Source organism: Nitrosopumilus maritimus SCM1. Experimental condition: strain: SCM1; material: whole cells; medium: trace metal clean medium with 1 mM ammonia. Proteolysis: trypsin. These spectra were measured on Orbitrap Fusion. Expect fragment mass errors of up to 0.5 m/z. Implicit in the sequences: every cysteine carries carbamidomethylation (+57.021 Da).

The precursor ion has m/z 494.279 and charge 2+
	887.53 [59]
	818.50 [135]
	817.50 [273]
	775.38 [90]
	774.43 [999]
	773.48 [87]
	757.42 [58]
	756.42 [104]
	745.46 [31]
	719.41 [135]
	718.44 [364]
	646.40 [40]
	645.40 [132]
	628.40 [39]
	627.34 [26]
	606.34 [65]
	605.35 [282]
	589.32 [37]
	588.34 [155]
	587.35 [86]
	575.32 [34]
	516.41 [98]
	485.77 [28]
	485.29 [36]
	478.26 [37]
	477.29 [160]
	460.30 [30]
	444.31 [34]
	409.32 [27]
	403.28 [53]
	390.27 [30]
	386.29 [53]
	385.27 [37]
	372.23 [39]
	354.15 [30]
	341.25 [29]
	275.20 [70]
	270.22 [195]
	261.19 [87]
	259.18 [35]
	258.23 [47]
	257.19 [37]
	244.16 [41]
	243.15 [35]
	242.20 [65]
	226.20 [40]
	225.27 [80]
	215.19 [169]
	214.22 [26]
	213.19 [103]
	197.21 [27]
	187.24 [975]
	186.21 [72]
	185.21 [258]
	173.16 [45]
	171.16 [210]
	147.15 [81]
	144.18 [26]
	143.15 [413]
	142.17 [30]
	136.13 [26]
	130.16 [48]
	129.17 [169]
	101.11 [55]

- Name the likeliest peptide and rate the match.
  1) GIVIQSENK: 99%

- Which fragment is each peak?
  y1-H2O = 129.17 | a2 = 143.15 | y1 = 147.15 | b2 = 171.16 | a3 = 242.20 | y2-NH3 = 244.16 | y2 = 261.19 | b3 = 270.22 | y3-H2O = 372.23 | y3 = 390.27 | y7++ = 409.32 | y4-NH3 = 460.30 | y4 = 477.29 | y4 isotope = 478.26 | p-H2O++ = 485.29 | y5-H2O = 587.35 | y5-NH3 = 588.34 | y5-NH3 isotope = 589.32 | y5 = 605.35 | y5 isotope = 606.34 | y6 = 718.44 | y6 isotope = 719.41 | y7 = 817.50 | y7 isotope = 818.50

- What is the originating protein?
  Shikimate kinase (aroK, A9A232), residues 43 to 51.